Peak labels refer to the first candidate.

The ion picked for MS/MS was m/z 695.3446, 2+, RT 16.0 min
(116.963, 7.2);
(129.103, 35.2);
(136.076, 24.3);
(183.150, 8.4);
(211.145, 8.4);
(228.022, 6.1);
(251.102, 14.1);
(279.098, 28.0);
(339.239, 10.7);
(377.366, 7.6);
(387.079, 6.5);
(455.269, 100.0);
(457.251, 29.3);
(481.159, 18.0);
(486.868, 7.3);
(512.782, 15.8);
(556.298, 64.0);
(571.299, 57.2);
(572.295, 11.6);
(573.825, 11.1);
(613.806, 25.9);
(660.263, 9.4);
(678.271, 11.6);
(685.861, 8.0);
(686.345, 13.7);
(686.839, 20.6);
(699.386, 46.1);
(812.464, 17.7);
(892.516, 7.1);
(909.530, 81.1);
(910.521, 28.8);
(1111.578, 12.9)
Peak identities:
y4: 457.251
y5: 571.299
y6: 699.386
y7: 812.464
y8: 909.530
y8++: 455.269
y9++: 512.782
y10: 1111.578
y10++: 556.298
y11++: 613.806
b2: 279.098
b4: 481.159
y8-NH3: 892.516
a2: 251.102
parent-H2O++: 686.345
parent-NH3++: 686.839
int(PL-CO): 183.150
int(PL): 211.145
int(PLK): 339.239
immonium Y: 136.076
Proposed peptide: YDSDPLKNPNAR (99%)
Modified residues: none | Chemical formula: C59H92N18O21 | Calculated mass: 1388.6684 Da | Mass error: +4.5 ppm | Share of listed intensity explained: 80% | Backbone bonds with an ion: 8 of 11 | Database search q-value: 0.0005 | Neutral mass: 1388.675 Da | Cleavage: one end was not made by the enzyme | Stretches of unproven order: P9-R12

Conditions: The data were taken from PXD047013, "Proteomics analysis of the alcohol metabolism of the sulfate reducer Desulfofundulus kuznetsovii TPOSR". Sample source (organism): Desulfofundulus sp. TPOSR. Recorded for this sample: strain: TPOSR (DSM 110707); genome: GCF_011393055.1; material: cells; treatment: lactate (20 mM) as electron donor; time: mid-exponential phase. Digestion of the proteins employed trypsin. MS instrument: Orbitrap Exploris 480 | fragmentation: HCD.